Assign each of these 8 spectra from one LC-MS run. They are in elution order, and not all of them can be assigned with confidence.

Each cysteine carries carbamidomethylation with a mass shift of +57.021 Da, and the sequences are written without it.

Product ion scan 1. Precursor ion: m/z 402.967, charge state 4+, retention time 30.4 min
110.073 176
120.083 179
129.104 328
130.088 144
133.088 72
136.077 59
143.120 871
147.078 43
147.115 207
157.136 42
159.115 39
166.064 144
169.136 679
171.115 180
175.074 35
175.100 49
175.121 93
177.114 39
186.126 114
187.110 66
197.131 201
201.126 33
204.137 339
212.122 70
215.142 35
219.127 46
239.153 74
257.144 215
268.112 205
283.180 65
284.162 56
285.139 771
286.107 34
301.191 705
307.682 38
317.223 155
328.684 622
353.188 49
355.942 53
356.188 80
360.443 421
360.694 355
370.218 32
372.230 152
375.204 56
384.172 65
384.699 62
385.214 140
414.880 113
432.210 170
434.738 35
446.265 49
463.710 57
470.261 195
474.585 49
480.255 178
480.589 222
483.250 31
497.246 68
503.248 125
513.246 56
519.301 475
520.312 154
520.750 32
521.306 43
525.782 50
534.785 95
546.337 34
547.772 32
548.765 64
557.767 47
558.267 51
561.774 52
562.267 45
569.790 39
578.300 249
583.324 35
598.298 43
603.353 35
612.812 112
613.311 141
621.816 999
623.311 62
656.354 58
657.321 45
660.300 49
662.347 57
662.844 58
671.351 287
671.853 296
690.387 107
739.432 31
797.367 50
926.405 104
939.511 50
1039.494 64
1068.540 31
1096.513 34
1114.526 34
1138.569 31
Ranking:
1. GIPVSSEAERHELGK: secure
Formula: C68H113N21O24
Cleavages seen: 13 of 14
Residues the ladder does not order: G1-I2
Assigned peaks: {"imm(H)": 110.073, "y(1)-H2O": 129.104, "y(1)-NH3": 130.088, "a(2)": 143.120, "y(1)": 147.115, "y(3)^2+": 159.115, "b(2)": 171.115, "y(2)-H2O": 186.126, "y(2)-NH3": 187.110, "y(2)": 204.137, "y(3)": 317.223, "y(13)^4+": 360.443, "y(13)^4+ isotope": 360.694, "y(6)^2+": 370.218, "y(11)^3+": 414.880, "y(7)^2+": 434.738, "y(4)": 446.265, "y(8)^2+": 470.261, "y(13)^3+": 480.255, "y(13)^3+ isotope": 480.589, "y(9)-H2O^2+": 525.782, "y(9)^2+": 534.785, "y(10)-NH3^2+": 569.790, "y(10)^2+": 578.300, "y(5)": 583.324, "y(11)-H2O^2+": 612.812, "y(11)-H2O^2+ isotope": 613.311, "y(11)^2+": 621.816, "y(12)-H2O^2+": 662.347, "y(12)-NH3^2+": 662.844, "y(12)^2+": 671.351, "y(12)^2+ isotope": 671.853, "y(6)": 739.432, "y(8)": 939.511, "y(10)-NH3": 1138.569}

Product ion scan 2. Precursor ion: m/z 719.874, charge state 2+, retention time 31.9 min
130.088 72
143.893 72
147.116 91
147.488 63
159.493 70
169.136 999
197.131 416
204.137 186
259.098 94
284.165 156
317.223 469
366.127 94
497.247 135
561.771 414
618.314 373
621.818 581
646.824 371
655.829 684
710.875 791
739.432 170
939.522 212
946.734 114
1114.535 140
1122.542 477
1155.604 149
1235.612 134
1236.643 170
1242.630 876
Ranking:
1. PVSSEAERHELGK: secure
Formula: C60H99N19O22
Cleavages seen: 8 of 12
Residues the ladder does not order: P1-V2, S4-E5, A6-E7, R8-H9
Assigned peaks: {"y(1)-NH3": 130.088, "y(1)": 147.116, "a(2)": 169.136, "b(2)": 197.131, "y(2)": 204.137, "b(3)": 284.165, "y(3)": 317.223, "b(9)^2+": 497.247, "b(10)^2+": 561.771, "b(11)^2+": 618.314, "y(11)^2+": 621.818, "b(12)^2+": 646.824, "prec-H2O^2+": 710.875, "y(6)": 739.432, "y(8)": 939.522, "b(10)": 1122.542, "b(11)": 1235.612, "y(11)": 1242.630}

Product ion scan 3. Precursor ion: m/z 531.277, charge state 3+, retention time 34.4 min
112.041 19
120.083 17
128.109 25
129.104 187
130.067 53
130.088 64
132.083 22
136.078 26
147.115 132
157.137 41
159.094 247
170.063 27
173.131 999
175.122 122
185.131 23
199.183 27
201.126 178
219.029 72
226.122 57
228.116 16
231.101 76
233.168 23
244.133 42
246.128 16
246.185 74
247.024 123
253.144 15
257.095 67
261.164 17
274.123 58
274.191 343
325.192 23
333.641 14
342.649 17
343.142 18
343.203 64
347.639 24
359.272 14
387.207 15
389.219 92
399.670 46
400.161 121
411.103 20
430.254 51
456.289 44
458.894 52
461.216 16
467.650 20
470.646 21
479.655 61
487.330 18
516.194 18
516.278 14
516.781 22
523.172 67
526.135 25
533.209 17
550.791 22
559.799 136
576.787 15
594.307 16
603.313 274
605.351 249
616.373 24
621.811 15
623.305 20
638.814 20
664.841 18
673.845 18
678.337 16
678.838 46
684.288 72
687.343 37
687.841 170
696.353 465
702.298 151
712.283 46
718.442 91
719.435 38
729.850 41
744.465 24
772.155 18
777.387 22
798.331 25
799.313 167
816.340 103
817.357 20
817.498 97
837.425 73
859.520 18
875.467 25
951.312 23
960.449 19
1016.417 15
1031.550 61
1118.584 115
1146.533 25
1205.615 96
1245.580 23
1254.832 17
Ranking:
1. TVWSSGDDKEQLVK: probable
Formula: C69H110N18O25
Cleavages seen: 11 of 13
Residues the ladder does not order: T1-V2, G6-D7
Assigned peaks: {"y(1)-H2O": 129.104, "y(1)-NH3": 130.088, "y(1)": 147.115, "imm(W)": 159.094, "a(2)": 173.131, "b(2)": 201.126, "internal DK": 244.133, "internal WS-CO": 246.128, "y(2)": 246.185, "internal WS": 274.123, "y(3)": 359.272, "b(3)": 387.207, "y(7)^2+": 430.254, "y(4)": 487.330, "y(9)^2+": 516.278, "y(10)-H2O^2+": 550.791, "y(10)^2+": 559.799, "y(11)-H2O^2+": 594.307, "y(11)^2+": 603.313, "y(5)": 616.373, "y(12)-H2O^2+": 687.343, "y(12)-NH3^2+": 687.841, "y(12)^2+": 696.353, "y(6)": 744.465, "y(9)": 1031.550, "y(10)": 1118.584, "y(11)": 1205.615}

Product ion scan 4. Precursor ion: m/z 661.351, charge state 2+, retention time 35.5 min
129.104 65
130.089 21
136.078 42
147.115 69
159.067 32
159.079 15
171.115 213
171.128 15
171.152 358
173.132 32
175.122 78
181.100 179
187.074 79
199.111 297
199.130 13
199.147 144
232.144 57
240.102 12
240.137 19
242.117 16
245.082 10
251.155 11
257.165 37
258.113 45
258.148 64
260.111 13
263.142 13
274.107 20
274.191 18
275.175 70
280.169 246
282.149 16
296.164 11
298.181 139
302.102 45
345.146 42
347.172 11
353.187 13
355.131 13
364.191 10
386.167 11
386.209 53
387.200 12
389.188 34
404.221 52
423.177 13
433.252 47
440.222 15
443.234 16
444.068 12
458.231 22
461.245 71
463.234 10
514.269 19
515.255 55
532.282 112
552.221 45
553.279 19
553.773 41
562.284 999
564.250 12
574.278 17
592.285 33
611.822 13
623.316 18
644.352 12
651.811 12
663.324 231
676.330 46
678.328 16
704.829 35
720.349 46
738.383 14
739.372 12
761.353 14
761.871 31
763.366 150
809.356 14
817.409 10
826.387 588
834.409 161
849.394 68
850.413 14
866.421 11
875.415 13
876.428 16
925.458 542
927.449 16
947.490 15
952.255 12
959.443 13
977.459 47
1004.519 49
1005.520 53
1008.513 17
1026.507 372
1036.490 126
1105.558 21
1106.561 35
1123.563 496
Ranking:
1. (ac)-RPTVYTKRCV: uncertain
2. M(ox)EKLSALQEQK isolated at M+1: outside chance
Assigned peaks under the best match: {"imm(Y)": 136.078, "y(8)-H2O": 1008.513, "y(9)-NH3": 1106.561}

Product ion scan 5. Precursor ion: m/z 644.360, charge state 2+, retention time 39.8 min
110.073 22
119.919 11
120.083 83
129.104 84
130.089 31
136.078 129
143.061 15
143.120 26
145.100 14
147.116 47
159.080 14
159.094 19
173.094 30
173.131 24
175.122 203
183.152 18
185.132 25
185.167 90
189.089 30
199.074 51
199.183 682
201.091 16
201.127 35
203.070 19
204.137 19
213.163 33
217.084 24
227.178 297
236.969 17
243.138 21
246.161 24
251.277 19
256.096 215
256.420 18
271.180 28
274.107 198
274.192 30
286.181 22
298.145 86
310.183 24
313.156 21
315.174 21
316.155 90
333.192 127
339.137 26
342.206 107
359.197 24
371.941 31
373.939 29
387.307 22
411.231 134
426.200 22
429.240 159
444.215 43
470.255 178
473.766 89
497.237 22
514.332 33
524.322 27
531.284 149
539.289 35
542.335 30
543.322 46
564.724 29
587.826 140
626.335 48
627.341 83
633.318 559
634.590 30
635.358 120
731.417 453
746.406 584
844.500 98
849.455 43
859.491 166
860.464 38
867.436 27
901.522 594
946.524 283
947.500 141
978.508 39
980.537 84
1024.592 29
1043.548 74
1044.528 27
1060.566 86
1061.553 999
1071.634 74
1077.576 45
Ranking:
1. LIDSLIYHSAR: secure
Formula: C58H94N16O17
Cleavages seen: 10 of 10
Residues the ladder does not order: none
Assigned peaks: {"imm(H)": 110.073, "imm(Y)": 136.078, "internal SA": 159.080, "internal SL-CO": 173.131, "y(1)": 175.122, "a(2)": 199.183, "internal SL": 201.127, "internal DS": 203.070, "b(2)": 227.178, "y(2)": 246.161, "internal IDS-H2O": 298.145, "internal IDS": 316.155, "y(3)": 333.192, "b(3)": 342.206, "b(4)-H2O": 411.231, "b(4)": 429.240, "y(4)": 470.255, "y(8)^2+": 473.766, "b(5)-H2O": 524.322, "y(9)^2+": 531.284, "y(10)^2+": 587.826, "y(5)": 633.318, "prec-H2O^2+": 635.358, "y(6)": 746.406, "y(7)": 859.491, "y(8)": 946.524, "y(9)-H2O": 1043.548, "y(9)-NH3": 1044.528, "y(9)": 1061.553}

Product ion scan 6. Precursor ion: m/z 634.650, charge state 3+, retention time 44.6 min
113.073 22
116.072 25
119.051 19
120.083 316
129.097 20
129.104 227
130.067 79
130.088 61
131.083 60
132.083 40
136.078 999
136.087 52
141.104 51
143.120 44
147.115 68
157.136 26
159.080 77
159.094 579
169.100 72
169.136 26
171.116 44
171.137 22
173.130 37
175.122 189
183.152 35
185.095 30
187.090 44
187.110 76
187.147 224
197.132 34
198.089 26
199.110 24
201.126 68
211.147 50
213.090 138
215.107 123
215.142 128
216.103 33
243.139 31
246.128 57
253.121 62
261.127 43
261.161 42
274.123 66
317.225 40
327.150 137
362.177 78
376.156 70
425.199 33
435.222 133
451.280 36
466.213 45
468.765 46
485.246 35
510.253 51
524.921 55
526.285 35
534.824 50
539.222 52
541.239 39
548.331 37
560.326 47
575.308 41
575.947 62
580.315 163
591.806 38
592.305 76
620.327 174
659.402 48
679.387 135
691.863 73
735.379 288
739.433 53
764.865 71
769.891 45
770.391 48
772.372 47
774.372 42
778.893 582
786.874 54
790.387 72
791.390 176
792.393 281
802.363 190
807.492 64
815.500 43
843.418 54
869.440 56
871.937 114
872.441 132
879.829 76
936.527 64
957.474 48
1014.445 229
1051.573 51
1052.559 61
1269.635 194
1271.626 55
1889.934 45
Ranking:
1. ASWSSLSMDEKVELYR isolated at M+1: probable
Formula: C83H129N21O28S
Cleavages seen: 13 of 15
Residues the ladder does not order: A1-S2, L14-Y15
Assigned peaks: {"a(2)": 131.083, "imm(Y)": 136.078, "b(2)": 159.080, "imm(W)": 159.094, "y(1)": 175.122, "b(3)-H2O": 327.150, "y(3)": 451.280, "y(7)^2+": 468.765, "y(8)^2+": 526.285, "y(4)": 580.315, "y(9)^2+": 591.806, "y(9)^2+ isotope": 592.305, "y(5)": 679.387, "y(11)^2+": 691.863, "y(12)^2+": 735.379, "y(13)-H2O^2+": 769.891, "y(13)-NH3^2+": 770.391, "y(13)^2+": 778.893, "y(6)": 807.492, "y(14)^2+": 871.937, "y(14)^2+ isotope": 872.441, "y(7)": 936.527, "y(10)": 1269.635}

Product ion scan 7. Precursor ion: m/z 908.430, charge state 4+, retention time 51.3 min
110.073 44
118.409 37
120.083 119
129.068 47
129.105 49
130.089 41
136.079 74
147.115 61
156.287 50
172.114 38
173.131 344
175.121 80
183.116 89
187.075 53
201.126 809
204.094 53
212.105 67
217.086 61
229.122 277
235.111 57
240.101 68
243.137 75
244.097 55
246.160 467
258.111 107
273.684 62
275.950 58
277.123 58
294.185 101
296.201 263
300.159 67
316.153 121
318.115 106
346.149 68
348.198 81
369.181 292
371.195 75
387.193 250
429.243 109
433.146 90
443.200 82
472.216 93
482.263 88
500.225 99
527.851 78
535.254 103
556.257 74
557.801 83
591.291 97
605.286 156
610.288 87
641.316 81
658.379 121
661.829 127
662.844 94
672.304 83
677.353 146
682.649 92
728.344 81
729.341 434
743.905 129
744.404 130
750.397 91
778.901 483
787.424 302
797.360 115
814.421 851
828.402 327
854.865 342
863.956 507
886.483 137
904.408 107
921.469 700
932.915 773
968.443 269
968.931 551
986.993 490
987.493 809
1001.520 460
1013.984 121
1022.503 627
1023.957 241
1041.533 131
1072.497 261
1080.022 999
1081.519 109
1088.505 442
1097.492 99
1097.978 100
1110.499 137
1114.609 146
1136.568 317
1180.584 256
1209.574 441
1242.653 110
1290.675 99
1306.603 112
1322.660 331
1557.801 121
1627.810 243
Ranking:
1. (ac)-LFPHMPCAYLSIDAMDVAGEQQLDVEHNLFK: probable
Formula: C162H244N40O49S3
Cleavages seen: 17 of 30
Residues the ladder does not order: L1-S11, E20-Q21, H27-L29
Assigned peaks: {"imm(H)": 110.073, "imm(F)": 120.083, "y(1)-H2O": 129.105, "y(1)-NH3": 130.089, "imm(Y)": 136.079, "y(1)": 147.115, "internal AGE-H2O": 240.101, "internal AGE": 258.111, "y(2)": 294.185, "internal IDA": 300.159, "internal SID": 316.153, "internal DAM": 318.115, "internal MDV": 346.149, "internal AYL": 348.198, "internal SIDA": 387.193, "internal LSID": 429.243, "internal DAMD": 433.146, "y(9)^2+": 557.801, "internal PCAYL": 605.286, "y(5)": 658.379, "y(11)-NH3^2+": 677.353, "y(12)^2+": 750.397, "y(13)^2+": 778.901, "y(6)": 787.424, "y(14)^2+": 814.421, "y(15)^2+": 863.956, "y(7)": 886.483, "y(16)^2+": 921.469, "y(17)^2+": 986.993, "y(17)^2+ isotope": 987.493, "y(8)": 1001.520, "y(18)-NH3^2+": 1013.984, "y(18)^2+": 1022.503, "y(19)^2+": 1080.022, "y(9)": 1114.609, "y(20)^2+": 1136.568, "y(10)": 1242.653}

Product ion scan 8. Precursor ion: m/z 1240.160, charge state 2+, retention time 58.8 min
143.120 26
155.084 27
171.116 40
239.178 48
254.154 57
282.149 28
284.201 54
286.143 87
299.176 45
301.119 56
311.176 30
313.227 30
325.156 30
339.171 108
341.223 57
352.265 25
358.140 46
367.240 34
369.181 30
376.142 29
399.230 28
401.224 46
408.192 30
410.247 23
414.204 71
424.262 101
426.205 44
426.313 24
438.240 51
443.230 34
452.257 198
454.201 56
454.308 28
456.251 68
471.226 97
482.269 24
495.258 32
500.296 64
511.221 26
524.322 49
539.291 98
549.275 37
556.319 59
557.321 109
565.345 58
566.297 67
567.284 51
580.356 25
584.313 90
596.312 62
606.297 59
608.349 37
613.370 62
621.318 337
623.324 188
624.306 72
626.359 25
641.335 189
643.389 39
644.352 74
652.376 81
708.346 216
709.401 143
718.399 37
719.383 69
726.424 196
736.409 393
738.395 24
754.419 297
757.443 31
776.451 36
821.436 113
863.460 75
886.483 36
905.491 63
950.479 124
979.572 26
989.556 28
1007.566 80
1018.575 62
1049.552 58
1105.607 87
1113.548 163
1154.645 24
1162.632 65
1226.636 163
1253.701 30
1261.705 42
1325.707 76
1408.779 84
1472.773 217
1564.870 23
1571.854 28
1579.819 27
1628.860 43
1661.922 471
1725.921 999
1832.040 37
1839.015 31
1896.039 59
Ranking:
1. GLLGDQGLPGVFVLYELSPMM(ox)VK: uncertain
2. GLLGDQGLPGVFVLYELSPM(ox)MVK: uncertain
These differ only in where the modification sits.
Assigned peaks under the best match: {"a(2)": 143.120, "internal PG": 155.084, "b(2)": 171.116, "internal PGV": 254.154, "b(3)": 284.201, "internal LGD": 286.143, "internal QGL": 299.176, "internal GDQ": 301.119, "a(4)": 313.227, "b(4)": 341.223, "internal GDQG": 358.140, "internal LPGV": 367.240, "internal PMM(ox)": 376.142, "internal LLGD": 399.230, "internal PGVF": 401.224, "internal LGDQ": 414.204, "b(5)-H2O": 438.240, "b(5)": 456.251, "internal PGVFV": 500.296, "a(6)": 556.319, "y(5)-CH4SO": 557.321, "b(6)-H2O": 566.297, "b(6)-NH3": 567.284, "b(6)": 584.313, "y(5)": 621.318, "b(7)-H2O": 623.324, "b(7)-NH3": 624.306, "b(7)": 641.335, "y(6)-CH4SO": 644.352, "y(6)": 708.346, "a(8)": 726.424, "b(8)-H2O": 736.409, "b(8)": 754.419, "y(7)-CH4SO": 757.443, "y(7)": 821.436, "y(15)^2+": 863.460, "y(8)-CH4SO": 886.483, "y(8)": 950.479, "a(11)": 979.572, "b(11)-H2O": 989.556, "b(11)": 1007.566, "y(9)-CH4SO": 1049.552, "y(9)": 1113.548, "b(12)": 1154.645, "y(10)-CH4SO": 1162.632, "y(10)": 1226.636, "b(13)": 1253.701, "y(11)-CH4SO": 1261.705, "y(11)": 1325.707, "y(12)-CH4SO": 1408.779, "y(12)": 1472.773, "y(14)-CH4SO": 1564.870, "y(13)": 1571.854, "y(14)": 1628.860, "y(15)-CH4SO": 1661.922, "y(15)": 1725.921, "y(16)": 1839.015, "y(17)": 1896.039}

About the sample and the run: Sampled organism(s): Homo sapiens. Precursor fragmentation: HCD.